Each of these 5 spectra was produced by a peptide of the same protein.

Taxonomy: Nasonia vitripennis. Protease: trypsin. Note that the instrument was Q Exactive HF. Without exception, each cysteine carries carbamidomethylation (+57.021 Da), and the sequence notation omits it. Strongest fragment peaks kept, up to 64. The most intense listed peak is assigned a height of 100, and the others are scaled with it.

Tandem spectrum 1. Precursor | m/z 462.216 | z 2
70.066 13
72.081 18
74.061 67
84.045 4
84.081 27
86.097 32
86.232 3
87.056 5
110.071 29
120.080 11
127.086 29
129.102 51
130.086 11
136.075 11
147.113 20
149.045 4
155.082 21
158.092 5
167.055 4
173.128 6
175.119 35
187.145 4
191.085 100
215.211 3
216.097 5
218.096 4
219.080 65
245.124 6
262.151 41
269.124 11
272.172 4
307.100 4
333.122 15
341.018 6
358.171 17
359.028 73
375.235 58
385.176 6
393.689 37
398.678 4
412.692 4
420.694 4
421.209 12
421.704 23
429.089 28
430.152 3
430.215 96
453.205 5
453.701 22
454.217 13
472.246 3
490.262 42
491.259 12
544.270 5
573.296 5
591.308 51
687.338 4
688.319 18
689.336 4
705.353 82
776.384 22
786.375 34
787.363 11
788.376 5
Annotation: 175.12 y1 +R; 262.15 y2 +S; 375.24 y3 +L; 490.26 y4 +D; 591.31 y5 +T; 705.35 y6 +N; 776.38 y7 +A; 219.08 b2 +M[Oxidation]A; 333.12 b3 +N; 158.09 y1-NH3; 245.12 y2-NH3; 472.25 y4-H2O; 573.30 y5-H2O; 687.34 y6-H2O; 688.32 y6-NH3; 155.08 b2-CH4SO; 269.12 b3-CH4SO; 191.09 a2; 430.22 p-CH4SO++; 453.70 p-NH3++; 216.10 int(NT); 74.06 T immonium; 86.10 L/I immonium; 87.06 N immonium
Likeliest peptide: M[Oxidation]ANTDLSR
Confidence: 99%

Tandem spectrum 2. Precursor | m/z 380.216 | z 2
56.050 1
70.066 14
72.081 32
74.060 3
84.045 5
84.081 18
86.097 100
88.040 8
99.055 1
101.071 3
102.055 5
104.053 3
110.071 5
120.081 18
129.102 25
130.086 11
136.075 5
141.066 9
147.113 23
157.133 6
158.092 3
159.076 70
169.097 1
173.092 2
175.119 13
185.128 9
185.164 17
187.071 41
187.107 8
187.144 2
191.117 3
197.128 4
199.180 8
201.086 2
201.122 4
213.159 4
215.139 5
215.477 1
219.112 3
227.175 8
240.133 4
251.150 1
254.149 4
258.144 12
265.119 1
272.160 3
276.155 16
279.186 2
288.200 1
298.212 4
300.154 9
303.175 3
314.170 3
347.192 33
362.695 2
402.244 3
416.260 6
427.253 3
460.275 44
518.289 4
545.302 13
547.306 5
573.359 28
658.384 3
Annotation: 147.11 y1 +K; 276.16 y2 +E; 347.19 y3 +A; 460.28 y4 +L; 573.36 y5 +L; 187.07 b2 +DA; 300.15 b3 +L; 129.10 y1-H2O; 130.09 y1-NH3; 258.14 y2-H2O; 88.04 a1; 159.08 a2; 272.16 a3; 157.13 int(AL-CO); 173.09 int(AE-CO); 185.13 int(AL); 199.18 int(LL-CO); 201.09 int(AE); 227.18 int(LL); 298.21 int(ALL); 314.17 int(LAE); 427.25 int(LLAE); 84.05 E-H2O immonium; 84.08 K-NH3 immonium; 86.10 L/I immonium; 102.06 E immonium
Likeliest peptide: DALLAEK
Confidence: 99%

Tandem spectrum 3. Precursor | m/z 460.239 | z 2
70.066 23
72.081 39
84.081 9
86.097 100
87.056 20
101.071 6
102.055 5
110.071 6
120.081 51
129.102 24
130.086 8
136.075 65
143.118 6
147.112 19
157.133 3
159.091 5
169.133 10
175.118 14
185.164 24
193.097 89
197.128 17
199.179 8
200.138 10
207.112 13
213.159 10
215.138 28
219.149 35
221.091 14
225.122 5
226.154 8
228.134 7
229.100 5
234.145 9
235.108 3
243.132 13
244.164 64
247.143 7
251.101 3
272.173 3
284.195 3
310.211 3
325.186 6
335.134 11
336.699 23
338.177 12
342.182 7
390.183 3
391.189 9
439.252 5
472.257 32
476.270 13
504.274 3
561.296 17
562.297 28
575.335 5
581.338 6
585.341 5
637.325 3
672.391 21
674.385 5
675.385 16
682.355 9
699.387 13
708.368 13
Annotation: 147.11 y1 +K; 244.16 y2 +P; 472.26 y4 +PM; 585.34 y5 +L; 699.39 y6 +N; 221.09 b2 +GY; 335.13 b3 +N; 129.10 y1-H2O; 130.09 y1-NH3; 226.15 y2-H2O; 682.36 y6-NH3; 193.10 a2; 200.14 int(NL-CO); 228.13 int(NL); 229.10 int(PM); 325.19 int(NLP); 342.18 int(LPM); 70.07 P immonium; 84.08 K-NH3 immonium; 86.10 L/I immonium; 87.06 N immonium; 136.08 Y immonium
Likeliest peptide: GYNLPMPK
Confidence: 99%
Likely also present: ELLGISER, 2+, precursor 458.76. Ions: 175.12 y1; 243.13 b2; 391.19 y3; 504.27 y4; 561.30 y5; 674.39 y6

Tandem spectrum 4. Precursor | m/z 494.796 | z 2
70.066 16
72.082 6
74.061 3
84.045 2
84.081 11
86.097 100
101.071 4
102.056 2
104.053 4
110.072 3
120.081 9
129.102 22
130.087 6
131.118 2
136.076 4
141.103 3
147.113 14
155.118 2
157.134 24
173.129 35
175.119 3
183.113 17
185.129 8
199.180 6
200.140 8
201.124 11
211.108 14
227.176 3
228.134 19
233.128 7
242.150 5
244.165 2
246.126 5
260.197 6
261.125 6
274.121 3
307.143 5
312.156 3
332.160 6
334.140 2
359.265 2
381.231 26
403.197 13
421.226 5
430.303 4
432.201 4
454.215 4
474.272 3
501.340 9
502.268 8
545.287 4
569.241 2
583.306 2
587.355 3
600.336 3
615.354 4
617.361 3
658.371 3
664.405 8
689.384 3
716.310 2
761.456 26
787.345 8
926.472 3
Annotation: 147.11 y1 +K; 260.20 y2 +L; 359.27 y3 +V; 430.30 y4 +A; 501.34 y5 +A; 664.41 y6 +Y; 761.46 y7 +P; 381.23 y7++; 228.13 b2 +LN; 129.10 y1-H2O; 130.09 y1-NH3; 211.11 b2-NH3; 200.14 a2; 233.13 int(PY-CO); 242.15 int(AAV); 261.13 int(PY); 332.16 int(PYA); 403.20 int(PYAA); 502.27 int(PYAAV); 615.35 int(PYAAVL); 70.07 P immonium; 72.08 V immonium; 84.08 K-NH3 immonium; 86.10 L/I immonium; 136.08 Y immonium
Likeliest peptide: LNPYAAVLK
Confidence: 99%
Likely also present: TVAFDFCK, 2+, precursor 494.23. Ions: 201.12 b2; 307.14 y2; 454.22 y3; 569.24 y4; 716.31 y5; 787.35 y6

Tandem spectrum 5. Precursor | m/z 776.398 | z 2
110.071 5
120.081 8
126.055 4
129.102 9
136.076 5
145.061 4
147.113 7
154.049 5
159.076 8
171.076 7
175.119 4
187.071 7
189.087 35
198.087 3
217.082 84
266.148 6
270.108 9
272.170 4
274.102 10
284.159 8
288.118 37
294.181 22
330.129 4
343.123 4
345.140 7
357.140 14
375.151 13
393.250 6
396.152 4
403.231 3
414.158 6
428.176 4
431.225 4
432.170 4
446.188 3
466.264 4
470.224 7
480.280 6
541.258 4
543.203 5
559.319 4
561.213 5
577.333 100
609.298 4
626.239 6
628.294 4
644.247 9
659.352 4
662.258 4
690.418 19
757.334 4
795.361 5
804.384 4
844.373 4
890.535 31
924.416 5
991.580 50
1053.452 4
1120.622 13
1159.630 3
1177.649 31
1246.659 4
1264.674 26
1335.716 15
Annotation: 147.11 y1 +K; 294.18 y2 +F; 393.25 y3 +V; 480.28 y4 +S; 577.33 y5 +P; 690.42 y6 +L; 890.54 y8 +IS; 991.58 y9 +T; 1120.62 y10 +E; 1177.65 y11 +G; 1264.67 y12 +S; 1335.72 y13 +A; 217.08 b2 +SE; 288.12 b3 +A; 375.15 b4 +S; 432.17 b5 +G; 561.21 b6 +E; 662.26 b7 +T; 129.10 y1-H2O; 559.32 y5-H2O; 1159.63 y11-H2O; 1246.66 y12-H2O; 659.35 y13-H2O++; 270.11 b3-H2O; 357.14 b4-H2O; 414.16 b5-H2O; 543.20 b6-H2O; 644.25 b7-H2O; 757.33 b8-H2O; 844.37 b9-H2O; 189.09 a2; 145.06 int(SG); 159.08 int(AS); 187.07 int(GE); 266.15 int(PSV-H2O); 274.10 int(SGE); 284.16 int(PSV); 345.14 int(EASG); 431.23 int(PSVF); 120.08 F immonium
Likeliest peptide: SEASGETISLPSVFK
Confidence: 99%
Likely also present: AFVHWYVGEGMEEGEFSEAR, 3+, precursor 777.35. Ions: 175.12 y1; 609.30 y5; 795.36 y7; 804.38 b6; 1053.45 y9

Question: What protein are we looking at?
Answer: Large ribosomal subunit protein uL4 C-terminal domain-containing protein (100114585, A0A7M7G9F4).

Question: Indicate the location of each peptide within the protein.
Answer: SEASGETISLPSVFK (17-31), GYNLPMPK (278-285), MANTDLSR (286-293), LNPYAAVLK (330-338), DALLAEK (353-359).

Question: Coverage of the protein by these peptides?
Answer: The covered part amounts to 47 of 431 residues (11%).